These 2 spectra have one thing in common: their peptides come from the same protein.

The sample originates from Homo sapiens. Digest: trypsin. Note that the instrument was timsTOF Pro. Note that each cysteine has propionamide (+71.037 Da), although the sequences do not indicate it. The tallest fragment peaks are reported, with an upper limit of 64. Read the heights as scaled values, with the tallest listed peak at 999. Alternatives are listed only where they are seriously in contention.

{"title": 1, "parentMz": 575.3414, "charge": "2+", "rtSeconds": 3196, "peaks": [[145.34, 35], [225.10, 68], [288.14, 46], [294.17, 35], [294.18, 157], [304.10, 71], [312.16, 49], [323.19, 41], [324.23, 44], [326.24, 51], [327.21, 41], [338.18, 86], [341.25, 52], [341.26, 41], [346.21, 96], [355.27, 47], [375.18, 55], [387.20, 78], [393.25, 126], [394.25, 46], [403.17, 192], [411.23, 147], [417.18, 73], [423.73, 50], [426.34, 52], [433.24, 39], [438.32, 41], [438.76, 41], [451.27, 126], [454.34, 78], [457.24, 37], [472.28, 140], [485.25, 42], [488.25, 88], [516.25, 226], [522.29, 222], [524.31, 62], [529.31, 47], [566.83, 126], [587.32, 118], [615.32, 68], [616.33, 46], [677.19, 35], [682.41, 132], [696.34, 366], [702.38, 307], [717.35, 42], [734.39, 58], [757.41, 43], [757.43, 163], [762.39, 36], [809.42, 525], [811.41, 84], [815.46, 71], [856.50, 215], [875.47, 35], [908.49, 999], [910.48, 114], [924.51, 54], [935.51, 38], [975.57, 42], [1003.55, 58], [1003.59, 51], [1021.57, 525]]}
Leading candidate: KLVLCEVFK - 99%
Labelled peaks: internal LC 288.14, y2 294.18, internal CE 304.10, b3-NH3 324.23, internal LVL 326.24, b3 341.25, internal VLC 387.20, y3 393.25, internal CEV 403.17, a4 426.34, b4 454.34, internal VLCE 516.25, y4 522.29, prec-NH3++ 566.83, y5 696.34, b6 757.43, y6 809.42, b7 856.50, y7 908.49, a8 975.57, b8 1003.55, y8 1021.57

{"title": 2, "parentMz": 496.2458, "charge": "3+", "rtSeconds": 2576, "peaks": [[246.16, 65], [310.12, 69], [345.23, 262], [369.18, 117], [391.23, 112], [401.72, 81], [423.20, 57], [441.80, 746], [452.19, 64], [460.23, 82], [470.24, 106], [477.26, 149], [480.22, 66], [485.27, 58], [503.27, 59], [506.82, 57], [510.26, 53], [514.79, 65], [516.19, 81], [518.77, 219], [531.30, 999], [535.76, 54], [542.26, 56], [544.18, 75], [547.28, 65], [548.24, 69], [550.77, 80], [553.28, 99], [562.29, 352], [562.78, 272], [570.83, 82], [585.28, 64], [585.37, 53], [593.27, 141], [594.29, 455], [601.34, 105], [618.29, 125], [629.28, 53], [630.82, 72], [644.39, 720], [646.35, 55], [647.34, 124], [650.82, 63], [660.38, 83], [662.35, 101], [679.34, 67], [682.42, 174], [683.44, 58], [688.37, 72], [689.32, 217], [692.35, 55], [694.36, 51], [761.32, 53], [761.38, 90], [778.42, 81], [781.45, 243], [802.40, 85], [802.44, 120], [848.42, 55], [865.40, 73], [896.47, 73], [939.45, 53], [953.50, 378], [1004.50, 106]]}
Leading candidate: EGISM(+15.99)GDHLWVAR - 99%
Labelled peaks: y2 246.16, internal GDH 310.12, y3 345.23, b4-H2O 369.18, y6++ 391.23, internal GDHL 423.20, y8++ 477.26, y9-CH4SO++ 518.77, y4 531.30, y9-NH3++ 542.26, y9++ 550.77, y10-CH4SO++ 562.29, y10-H2O++ 585.28, y10++ 594.29, y5 644.39, y12-CH4SO++ 647.34, y11++ 650.82, y12++ 679.34, y6 781.45, y7 896.47, y8 953.50

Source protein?
Glutamine synthetase (GLUL, P15104).

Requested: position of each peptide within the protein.
KLVLCEVFK (95-103), EGISMGDHLWVAR (210-222).

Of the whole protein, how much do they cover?
6% coverage, from 22 of 373 residues.